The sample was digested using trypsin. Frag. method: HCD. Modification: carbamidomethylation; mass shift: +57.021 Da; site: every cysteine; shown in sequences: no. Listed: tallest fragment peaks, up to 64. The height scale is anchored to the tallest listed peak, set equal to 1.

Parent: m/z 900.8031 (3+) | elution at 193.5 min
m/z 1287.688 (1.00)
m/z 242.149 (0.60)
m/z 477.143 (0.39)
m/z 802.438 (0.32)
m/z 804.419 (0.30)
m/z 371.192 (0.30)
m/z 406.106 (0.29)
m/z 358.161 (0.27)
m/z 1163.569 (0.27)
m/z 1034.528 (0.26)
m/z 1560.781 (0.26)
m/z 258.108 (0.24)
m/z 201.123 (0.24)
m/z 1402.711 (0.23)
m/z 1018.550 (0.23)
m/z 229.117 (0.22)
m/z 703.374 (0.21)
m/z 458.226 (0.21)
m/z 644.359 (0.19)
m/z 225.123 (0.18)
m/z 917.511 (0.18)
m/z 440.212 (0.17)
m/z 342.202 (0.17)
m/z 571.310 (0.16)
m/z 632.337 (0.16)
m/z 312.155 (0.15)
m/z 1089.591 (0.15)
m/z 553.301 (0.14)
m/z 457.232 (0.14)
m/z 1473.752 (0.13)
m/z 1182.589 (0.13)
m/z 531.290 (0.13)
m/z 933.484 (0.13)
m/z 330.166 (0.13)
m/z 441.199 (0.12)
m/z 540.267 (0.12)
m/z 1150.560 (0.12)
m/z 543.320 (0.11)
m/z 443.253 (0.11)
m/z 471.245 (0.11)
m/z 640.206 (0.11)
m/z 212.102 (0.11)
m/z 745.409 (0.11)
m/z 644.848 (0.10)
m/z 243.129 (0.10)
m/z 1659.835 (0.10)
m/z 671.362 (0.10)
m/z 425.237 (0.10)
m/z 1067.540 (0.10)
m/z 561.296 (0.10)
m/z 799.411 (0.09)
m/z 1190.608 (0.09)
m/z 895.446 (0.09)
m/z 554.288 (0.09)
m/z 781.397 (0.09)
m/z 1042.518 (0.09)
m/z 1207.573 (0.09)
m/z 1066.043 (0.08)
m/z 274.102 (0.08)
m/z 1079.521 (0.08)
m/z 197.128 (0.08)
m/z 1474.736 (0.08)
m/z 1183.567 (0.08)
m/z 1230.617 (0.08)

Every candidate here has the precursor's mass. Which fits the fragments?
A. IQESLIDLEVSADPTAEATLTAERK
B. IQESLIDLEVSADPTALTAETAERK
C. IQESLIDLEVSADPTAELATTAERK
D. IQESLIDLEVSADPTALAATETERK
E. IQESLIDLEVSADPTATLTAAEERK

E.

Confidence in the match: 0.99
Marked peaks:
y4	561.296
y5	632.337
y6	703.374
y7	804.419
y8	917.511
y9	1018.550
y10	1089.591
y12	1287.688
y12(2+)	644.359
y13	1402.711
y14	1473.752
y15	1560.781
y16	1659.835
b2	242.149
b3	371.192
b4	458.226
b5	571.310
b7	799.411
b2-NH3	225.123
b4-H2O	440.212
b4-NH3	441.199
b5-H2O	553.301
b5-NH3	554.288
b7-H2O	781.397
internal-SL	201.123
internal-ID	229.117
internal-QE	258.108
internal-SAD	274.102
internal-ESL-H2O	312.155
internal-ESL	330.166
internal-LID	342.202
internal-DLE	358.161
internal-DLEV	457.232
internal-IDLE	471.245